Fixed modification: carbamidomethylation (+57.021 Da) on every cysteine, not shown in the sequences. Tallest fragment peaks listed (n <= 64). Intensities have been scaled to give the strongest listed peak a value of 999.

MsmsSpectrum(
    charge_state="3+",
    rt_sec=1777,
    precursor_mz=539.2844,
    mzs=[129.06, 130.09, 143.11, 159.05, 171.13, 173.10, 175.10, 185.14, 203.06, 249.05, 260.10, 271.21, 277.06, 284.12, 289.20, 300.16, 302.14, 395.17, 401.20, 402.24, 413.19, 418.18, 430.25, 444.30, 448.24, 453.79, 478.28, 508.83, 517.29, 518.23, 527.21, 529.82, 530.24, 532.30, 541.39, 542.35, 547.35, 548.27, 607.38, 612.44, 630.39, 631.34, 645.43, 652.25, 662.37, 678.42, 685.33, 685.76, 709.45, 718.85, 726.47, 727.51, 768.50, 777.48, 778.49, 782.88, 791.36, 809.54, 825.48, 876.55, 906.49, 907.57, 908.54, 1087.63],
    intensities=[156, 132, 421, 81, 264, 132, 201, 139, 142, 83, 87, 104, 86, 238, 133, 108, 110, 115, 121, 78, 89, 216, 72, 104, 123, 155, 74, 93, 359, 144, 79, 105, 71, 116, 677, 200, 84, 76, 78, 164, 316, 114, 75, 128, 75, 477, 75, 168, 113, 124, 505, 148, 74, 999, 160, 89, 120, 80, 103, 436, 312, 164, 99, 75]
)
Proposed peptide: GADSVVDFVNAPPTVK
Match confidence: confident
PTMs: none; Formula: C72H114N18O24; Mass error: +3.7 ppm; Explained intensity: 25%; Backbone bonds with an ion: 9 of 15; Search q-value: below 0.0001; Taxon: Nitrosopumilus maritimus; Measured neutral mass: 1614.831 Da; Residues whose order the peaks leave open: G1-A2, D3-V5, D7-F8, P13-T14, V15-K16
Ions assigned: 129.06 -> b2+, 271.21 -> y5++, 430.25 -> b5+, 444.30 -> y4+, 541.39 -> y5+, 542.35 -> y5+ 13C, 612.44 -> y6+, 685.76 -> b14++, 709.45 -> y7-NH3+, 726.47 -> y7+, 727.51 -> y7+ 13C, 791.36 -> b8+, 825.48 -> y8+, 1087.63 -> y10+

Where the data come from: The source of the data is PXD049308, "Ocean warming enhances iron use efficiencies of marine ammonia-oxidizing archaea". Origin (species): Nitrosopumilus maritimus SCM1. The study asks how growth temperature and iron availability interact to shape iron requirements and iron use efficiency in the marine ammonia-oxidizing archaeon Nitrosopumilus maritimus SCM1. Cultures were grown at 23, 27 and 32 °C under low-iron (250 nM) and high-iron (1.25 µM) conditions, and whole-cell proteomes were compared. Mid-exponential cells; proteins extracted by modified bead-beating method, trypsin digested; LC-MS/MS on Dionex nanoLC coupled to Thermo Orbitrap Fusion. Recorded for this sample: strain: SCM1; material: whole cells; medium: trace metal clean medium with 1 mM ammonia. Protease: trypsin. Measured on Orbitrap Fusion. Fragment m/z values are accurate only to about 0.5.